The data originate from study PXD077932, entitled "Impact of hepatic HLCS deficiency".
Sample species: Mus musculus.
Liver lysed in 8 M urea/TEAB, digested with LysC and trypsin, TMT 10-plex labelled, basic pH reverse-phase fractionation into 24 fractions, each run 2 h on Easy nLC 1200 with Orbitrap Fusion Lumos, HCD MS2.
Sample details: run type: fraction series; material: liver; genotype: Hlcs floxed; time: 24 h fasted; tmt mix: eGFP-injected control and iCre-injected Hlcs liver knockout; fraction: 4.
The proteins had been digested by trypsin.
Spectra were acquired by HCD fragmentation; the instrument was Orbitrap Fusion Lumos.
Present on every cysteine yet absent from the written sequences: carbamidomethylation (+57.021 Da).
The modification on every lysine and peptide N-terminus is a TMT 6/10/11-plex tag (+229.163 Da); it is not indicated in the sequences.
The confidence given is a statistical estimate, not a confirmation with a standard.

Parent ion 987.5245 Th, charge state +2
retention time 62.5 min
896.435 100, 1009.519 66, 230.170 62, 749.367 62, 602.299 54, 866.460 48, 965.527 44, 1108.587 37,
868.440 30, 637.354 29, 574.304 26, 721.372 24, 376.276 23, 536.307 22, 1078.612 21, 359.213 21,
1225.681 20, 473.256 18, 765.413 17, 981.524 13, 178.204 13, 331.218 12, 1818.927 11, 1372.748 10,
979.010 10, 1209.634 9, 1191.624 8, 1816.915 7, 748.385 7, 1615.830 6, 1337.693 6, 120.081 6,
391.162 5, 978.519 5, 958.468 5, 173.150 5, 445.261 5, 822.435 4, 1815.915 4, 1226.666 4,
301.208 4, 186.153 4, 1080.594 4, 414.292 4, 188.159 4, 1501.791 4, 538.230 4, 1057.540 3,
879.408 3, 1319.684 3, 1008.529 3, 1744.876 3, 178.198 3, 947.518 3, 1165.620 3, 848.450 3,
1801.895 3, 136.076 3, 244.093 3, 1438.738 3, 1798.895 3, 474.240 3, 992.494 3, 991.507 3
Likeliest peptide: ENEFFIVTQTCK
Certainty: very high, 99%
PTMs: only the fixed ones
Matched intensity: 90%
Cleavages seen: 11 of 11
From protein: Kininogen-1 (Kng1, O08677)
Residues: 115-126
Observed mass: 1973.034 Da
Annotation: imm F at 120.081; whole tag at 230.170; internal NE at 244.093; a1+ at 331.218; b1+ at 359.213; y1+ at 376.276; internal NEF at 391.162; a2+ at 445.261; b2+ at 473.256; y2+ at 536.307; internal NEFF at 538.230; a3+ at 574.304; b3+ at 602.299; y3+ at 637.354; a4+ at 721.372; y4-NH3+ at 748.385; b4+ at 749.367; y4+ at 765.413; y5-H2O+ at 848.450; y5+ at 866.460; a5+ at 868.440; b5-NH3+ at 879.408; b5+ at 896.435; y6-H2O+ at 947.518; y6+ at 965.527; precursor-H2O++ at 978.519; precursor-NH3++ at 979.010; a6+ at 981.524; b6-H2O+ at 991.507; b6-NH3+ at 992.494; b6+ at 1009.519; y7+ at 1078.612; a7+ at 1080.594; b7+ at 1108.587; b8-H2O+ at 1191.624; b8+ at 1209.634; y8+ at 1225.681; b9-H2O+ at 1319.684; b9+ at 1337.693; y9+ at 1372.748; b10+ at 1438.738; y10+ at 1501.791; y11+ at 1615.830